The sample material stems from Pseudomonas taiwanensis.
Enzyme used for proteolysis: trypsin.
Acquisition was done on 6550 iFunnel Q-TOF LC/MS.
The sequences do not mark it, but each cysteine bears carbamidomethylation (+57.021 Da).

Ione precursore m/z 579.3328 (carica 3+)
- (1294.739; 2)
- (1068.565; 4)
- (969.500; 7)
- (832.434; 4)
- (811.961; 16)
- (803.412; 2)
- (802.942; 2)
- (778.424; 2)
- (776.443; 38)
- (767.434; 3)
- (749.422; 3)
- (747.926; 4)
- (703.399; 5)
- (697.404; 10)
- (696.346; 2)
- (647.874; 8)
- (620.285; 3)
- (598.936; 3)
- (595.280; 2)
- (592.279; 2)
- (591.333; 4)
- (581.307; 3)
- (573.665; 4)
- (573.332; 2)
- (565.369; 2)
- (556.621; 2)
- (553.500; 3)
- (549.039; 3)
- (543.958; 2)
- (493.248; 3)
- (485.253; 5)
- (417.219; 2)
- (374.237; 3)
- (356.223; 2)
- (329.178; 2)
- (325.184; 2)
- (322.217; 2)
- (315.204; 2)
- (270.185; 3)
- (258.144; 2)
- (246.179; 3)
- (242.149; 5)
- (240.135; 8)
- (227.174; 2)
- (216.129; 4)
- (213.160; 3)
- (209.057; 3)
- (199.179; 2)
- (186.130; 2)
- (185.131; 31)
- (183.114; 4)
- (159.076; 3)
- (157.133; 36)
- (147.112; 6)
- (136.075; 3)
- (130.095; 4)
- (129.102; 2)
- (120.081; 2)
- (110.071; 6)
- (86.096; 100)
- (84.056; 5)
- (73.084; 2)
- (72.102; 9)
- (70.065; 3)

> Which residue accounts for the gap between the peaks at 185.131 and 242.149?
The gap equals 57.018 and corresponds to glycine (G), which has a residue mass of 57.021.

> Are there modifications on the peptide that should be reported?
No modifications to list.

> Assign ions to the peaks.
ion	m/z
y1 +K	147.112
y2 +V	246.179
y3 +Q	374.237
y6 +TLD	703.399
y7 +E	832.434
y8 +H	969.500
y8++	485.253
y9 +V	1068.565
y10++ +L	591.333
y11 +L	1294.739
y11++	647.874
y12++ +V	697.404
y13++ +T	747.926
y14++ +G	776.443
y15++ +A	811.961
b2 +LA	185.131
b3 +G	242.149
y1-H2O	129.102
y14-H2O++	767.434
y15-H2O++	802.942
b4-H2O	325.184
a2	157.133
parent-H2O+++	573.332
parent-NH3+++	573.665
internal GT	159.076
internal LL-CO	199.179
internal VL	213.160
internal LL	227.174
internal GTV-H2O	240.135
internal GTV	258.144
L/I immonium	86.096
H immonium	110.071

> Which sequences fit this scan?
LAGTVLLVHETLDQVK
How sure: confident
Close rivals: none in contention

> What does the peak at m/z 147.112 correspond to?
The ion y1 gives the peak at m/z 147.112; it corresponds to the last residue (K), charge 1+.

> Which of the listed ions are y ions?
y1, y2, y3, y6, y7, y8, y9, y10, y11, y12, y13, y14 and y15.

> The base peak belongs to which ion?
The m/z 86.096 peak is L/I immonium, meaning the immonium ion of leucine or isoleucine.

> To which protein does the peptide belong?
DUF1329 domain-containing protein (ICN73_02600, A0A7L9GH99), residues 235 to 250 (not unique: other genes encoding it, 1).